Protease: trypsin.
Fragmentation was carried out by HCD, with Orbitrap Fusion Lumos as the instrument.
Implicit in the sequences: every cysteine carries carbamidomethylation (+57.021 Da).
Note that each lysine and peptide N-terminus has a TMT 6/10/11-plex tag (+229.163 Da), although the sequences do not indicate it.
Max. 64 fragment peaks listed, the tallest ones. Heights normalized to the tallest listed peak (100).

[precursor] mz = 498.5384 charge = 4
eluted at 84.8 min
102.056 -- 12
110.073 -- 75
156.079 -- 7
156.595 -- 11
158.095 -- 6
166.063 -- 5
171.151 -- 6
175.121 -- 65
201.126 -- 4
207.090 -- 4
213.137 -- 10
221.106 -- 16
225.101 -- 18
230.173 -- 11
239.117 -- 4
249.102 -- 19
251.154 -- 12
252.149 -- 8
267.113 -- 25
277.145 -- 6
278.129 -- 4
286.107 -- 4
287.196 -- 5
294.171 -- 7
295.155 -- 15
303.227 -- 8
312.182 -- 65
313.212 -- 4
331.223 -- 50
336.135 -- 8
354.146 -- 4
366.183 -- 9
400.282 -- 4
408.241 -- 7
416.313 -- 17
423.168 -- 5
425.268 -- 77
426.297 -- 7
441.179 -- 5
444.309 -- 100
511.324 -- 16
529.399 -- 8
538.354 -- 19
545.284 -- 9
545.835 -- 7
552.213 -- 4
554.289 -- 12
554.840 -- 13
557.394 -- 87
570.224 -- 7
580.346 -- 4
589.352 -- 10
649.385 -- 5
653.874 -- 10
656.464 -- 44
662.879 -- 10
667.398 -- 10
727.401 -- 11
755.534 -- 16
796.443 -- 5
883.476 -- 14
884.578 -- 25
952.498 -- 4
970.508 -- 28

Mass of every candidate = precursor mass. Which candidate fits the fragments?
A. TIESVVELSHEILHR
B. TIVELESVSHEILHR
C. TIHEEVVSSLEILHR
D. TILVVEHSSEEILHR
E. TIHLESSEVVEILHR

Choice D (TILVVEHSSEEILHR). Looking at matched b and y ions, we get 11 for A, 11 for B, 11 for C, 21 for D and 11 for E.

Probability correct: 0.99
Fragment ions: 102.056 imm(E), 110.073 imm(H), 156.595 y_2++, 158.095 y_1-NH3, 175.121 y_1, 207.090 int HS-H2O, 213.137 y_3++, 225.101 int HS, 230.173 cleaved tag, 239.117 int EH-CO, 249.102 int EH-H2O, 251.154 int LH, 267.113 int EH, 294.171 y_2-H2O, 295.155 y_2-NH3, 303.227 a_1, 312.182 y_2, 331.223 b_1, 336.135 int EHS-H2O, 354.146 int EHS, 366.183 int VEH, 408.241 y_3-NH3, 416.313 a_2, 425.268 y_3, 426.297 b_2-H2O, 441.179 int EHSS, 444.309 b_2, 511.324 b_7++, 529.399 a_3, 538.354 y_4, 545.284 y_9-H2O++, 545.835 b_8-H2O++, 554.289 y_9++, 554.840 b_8++, 557.394 b_3, 589.352 b_9-H2O++, 649.385 y_5-H2O, 653.874 b_10-H2O++, 656.464 b_4, 662.879 b_10++, 667.398 y_5, 727.401 b_11++, 755.534 b_5, 796.443 y_6, 883.476 y_7, 884.578 b_6, 952.498 y_8-H2O, 970.508 y_8